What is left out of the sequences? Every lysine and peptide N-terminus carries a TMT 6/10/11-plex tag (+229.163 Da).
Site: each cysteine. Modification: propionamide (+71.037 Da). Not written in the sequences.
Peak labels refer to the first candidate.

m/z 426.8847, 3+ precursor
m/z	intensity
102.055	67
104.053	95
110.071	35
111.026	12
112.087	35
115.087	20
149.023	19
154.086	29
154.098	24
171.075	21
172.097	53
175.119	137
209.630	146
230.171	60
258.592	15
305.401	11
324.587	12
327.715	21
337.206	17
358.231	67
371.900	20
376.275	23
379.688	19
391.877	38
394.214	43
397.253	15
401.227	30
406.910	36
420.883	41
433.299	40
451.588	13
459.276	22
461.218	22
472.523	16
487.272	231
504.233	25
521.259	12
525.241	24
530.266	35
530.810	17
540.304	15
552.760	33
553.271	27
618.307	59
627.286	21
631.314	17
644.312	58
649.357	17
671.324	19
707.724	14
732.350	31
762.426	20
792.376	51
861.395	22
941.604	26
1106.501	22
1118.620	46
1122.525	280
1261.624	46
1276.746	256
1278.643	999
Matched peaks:
* 102.055 = immonium E
* 104.053 = immonium M
* 112.087 = immonium R-NH3
* 175.119 = y(1)
* 209.630 = y(3)++
* 230.171 = tag ion
* 358.231 = b(1)
* 401.227 = y(3)-NH3
* 420.883 = prec-H2O+++
* 459.276 = a(2)
* 461.218 = y(7)++
* 487.272 = b(2)
* 530.266 = y(4)-NH3
* 552.760 = b(7)++
* 618.307 = b(3)
* 644.312 = y(5)-NH3
* 732.350 = b(4)
* 792.376 = y(6)
* 861.395 = b(5)
* 1278.643 = prec
Proposed peptide: QEMNESRR, probability 0.99
Modified residues: only the fixed ones | Precursor mass error: -2.1 ppm

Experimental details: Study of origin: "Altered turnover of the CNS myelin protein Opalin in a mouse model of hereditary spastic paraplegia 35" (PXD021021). Sample origin: Mus musculus. Sample details: material: brain myelin; mixed conditions: wild type and FA2H knockout at 6, 13 and 17 months. Proteins were cut into peptides with trypsin. The instrument used was LTQ Orbitrap Velos. Fragment peaks have been charge-reduced to 1+ wherever their charge could be determined.